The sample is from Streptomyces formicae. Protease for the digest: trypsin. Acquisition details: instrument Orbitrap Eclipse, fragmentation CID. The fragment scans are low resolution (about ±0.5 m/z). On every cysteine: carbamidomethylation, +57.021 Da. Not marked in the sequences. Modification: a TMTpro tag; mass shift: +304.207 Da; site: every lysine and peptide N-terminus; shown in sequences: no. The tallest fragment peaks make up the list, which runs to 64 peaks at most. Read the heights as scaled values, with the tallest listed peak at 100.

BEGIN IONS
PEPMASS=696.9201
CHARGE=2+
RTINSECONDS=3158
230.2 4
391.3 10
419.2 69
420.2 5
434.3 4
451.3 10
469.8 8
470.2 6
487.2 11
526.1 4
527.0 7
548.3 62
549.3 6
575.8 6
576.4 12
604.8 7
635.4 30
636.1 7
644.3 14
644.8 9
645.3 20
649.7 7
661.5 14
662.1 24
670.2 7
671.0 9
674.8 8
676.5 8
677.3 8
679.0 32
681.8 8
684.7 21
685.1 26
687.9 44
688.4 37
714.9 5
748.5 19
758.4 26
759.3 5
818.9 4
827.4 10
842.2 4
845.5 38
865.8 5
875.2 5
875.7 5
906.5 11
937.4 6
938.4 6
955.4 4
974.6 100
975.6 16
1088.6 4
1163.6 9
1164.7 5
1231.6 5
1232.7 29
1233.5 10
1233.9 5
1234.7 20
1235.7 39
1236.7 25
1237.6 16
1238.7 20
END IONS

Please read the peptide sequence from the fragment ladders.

For the precursor at m/z 696.9201 in charge state 2+, the neutral mass is 1391.826 Da.

y ladder (C-terminus first), start = water + proton (19.018):
y1 451.3: +432.3 = K(+304.21)
y2 548.3: +97.0 = P
y3 635.4: +87.1 = S
y4 748.5: +113.1 = L/I
y6 974.6: +226.1 = a gap (could be E + P, or L/I + L/I, in either order)
MH+ minus the last y ion: 418.2 = N with the terminal +304.21

b series read N-terminus first; origin at a proton (1.007):
b1 419.2: +418.2 = N with the terminal +304.21
b3 645.3: +226.1 = a gap (could be E + P, or L/I + L/I, in either order)
b4 758.4: +113.1 = L/I
b5 845.5: +87.1 = S
MH+ minus water minus the last b ion: 529.3 = a gap (could be K(+304.21) + P, in either order)

That gives N[226.1]LSPK; these steps do not settle the rest. Any L could be I.

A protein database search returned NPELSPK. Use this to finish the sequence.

PE weighs 226.095, for the gap of 226.1.
Peptide mass: 1391.827 Da (calculated).

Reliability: 0.99
Matched peaks:
391.3  a1
419.2  b1
420.2  b1 13C
434.3  y1-NH3
451.3  y1
548.3  y2
549.3  y2 13C
635.4  y3
645.3  b3
687.9  prec-H2O(2+)
748.5  y4
758.4  b4
759.3  b4 13C
827.4  b5-H2O
845.5  b5
974.6  y6
975.6  y6 13C